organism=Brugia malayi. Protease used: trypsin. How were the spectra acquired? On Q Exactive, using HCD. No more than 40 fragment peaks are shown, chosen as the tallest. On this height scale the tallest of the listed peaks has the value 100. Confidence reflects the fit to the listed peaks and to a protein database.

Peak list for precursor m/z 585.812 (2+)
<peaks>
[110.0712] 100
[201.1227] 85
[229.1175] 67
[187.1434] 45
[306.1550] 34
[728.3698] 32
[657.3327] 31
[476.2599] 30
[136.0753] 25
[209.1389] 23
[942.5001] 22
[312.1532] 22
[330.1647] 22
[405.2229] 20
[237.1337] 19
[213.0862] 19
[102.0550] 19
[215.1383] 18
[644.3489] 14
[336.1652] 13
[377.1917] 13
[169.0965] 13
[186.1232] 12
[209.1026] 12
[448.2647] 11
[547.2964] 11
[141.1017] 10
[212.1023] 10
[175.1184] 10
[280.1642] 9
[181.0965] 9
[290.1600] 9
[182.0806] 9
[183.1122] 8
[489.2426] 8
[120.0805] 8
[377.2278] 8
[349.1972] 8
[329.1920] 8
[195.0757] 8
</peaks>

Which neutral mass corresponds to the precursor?
1169.609 Da, found by subtracting 1.00728 from the m/z and multiplying the difference by 2.

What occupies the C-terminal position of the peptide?
Tyrosine (Y)

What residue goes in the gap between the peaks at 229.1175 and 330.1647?
Taking the difference yields 101.0472, in agreement with threonine (T), residue mass 101.0477.

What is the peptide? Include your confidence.
1. VETIAPAHVAY (confidence 0.99)

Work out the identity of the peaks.
110.0712 = imm(H), 201.1227 = a2, 229.1175 = b2, 187.1434 = int. TI-CO, 306.1550 = int. PAH, 728.3698 = y7, 657.3327 = y6, 476.2599 = int. PAHVA, 136.0753 = imm(Y), 209.1389 = int. HV-CO, 942.5001 = y9, 312.1532 = b3-H2O, 330.1647 = b3, 405.2229 = int. PAHV, 237.1337 = int. HV, 102.0550 = imm(E), 215.1383 = int. TI, 377.1917 = int. APAH, 169.0965 = int. AP, 209.1026 = int. AH, 141.1017 = int. AP-CO, 182.0806 = y1, 489.2426 = y4

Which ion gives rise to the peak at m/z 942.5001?
The identity of the m/z 942.5001 peak is y9: the last 9 residues (TIAPAHVAY), charge 1+.

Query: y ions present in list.
y1, y4, y6, y7 and y9.

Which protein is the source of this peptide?
Bm3093, isoform a; Bm3093, isoform c (Bm3093, A0A1I9G6C5), residues 262 to 272 (not unique: other genes encoding it, 1).